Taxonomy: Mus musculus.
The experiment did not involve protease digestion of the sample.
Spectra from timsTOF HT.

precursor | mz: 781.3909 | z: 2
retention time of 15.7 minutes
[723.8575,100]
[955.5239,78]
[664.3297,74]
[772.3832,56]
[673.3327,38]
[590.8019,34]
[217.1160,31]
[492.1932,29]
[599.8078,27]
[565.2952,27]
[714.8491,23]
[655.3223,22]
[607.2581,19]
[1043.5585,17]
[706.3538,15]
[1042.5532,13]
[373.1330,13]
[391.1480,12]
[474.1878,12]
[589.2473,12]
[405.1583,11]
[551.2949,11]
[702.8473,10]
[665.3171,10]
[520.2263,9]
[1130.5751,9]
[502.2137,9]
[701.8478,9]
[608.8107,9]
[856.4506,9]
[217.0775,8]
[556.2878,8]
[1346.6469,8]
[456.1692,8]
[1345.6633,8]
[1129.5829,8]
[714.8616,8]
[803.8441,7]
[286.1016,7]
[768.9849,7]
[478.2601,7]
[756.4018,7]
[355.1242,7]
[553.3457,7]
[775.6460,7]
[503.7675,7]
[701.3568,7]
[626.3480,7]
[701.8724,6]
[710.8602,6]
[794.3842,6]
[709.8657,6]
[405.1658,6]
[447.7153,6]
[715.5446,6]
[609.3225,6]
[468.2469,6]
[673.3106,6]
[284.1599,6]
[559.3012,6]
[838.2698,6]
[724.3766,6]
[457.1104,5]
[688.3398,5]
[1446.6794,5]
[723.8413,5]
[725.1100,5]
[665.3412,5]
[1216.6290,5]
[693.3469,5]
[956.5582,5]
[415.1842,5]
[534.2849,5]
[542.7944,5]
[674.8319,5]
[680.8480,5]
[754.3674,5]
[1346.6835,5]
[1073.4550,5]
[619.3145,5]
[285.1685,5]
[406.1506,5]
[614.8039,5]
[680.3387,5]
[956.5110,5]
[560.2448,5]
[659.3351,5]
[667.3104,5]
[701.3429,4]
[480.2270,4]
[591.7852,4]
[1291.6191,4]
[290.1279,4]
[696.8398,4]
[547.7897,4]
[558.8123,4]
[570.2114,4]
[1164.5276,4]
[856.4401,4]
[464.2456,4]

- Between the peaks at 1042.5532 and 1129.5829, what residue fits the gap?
  Gap 87.0297: serine (S), residue mass 87.0320.

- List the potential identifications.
  SPVLRDSTVSSSETP (0.99)

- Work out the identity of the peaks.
  217.1160 (y2), 520.2263 (y5), 607.2581 (y6), 284.1599 (b3), 553.3457 (b5), 856.4506 (b8), 955.5239 (b9), 478.2601 (b9++), 1042.5532 (b10), 1129.5829 (b11), 565.2952 (b11++), 608.8107 (b12++), 1345.6633 (b13), 673.3327 (b13++), 723.8575 (b14++), 415.1842 (y4-H2O), 502.2137 (y5-H2O), 589.2473 (y6-H2O), 680.3387 (y13-H2O++), 556.2878 (b11-H2O++), 599.8078 (b12-H2O++), 664.3297 (b13-H2O++), 714.8491 (b14-H2O++), 772.3832 (prec-H2O++), 391.1480 (int(SSSE)), 405.1583 (int(SSET)), 1043.5585 (b10 isotope)

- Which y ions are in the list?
  y2, y5 and y6.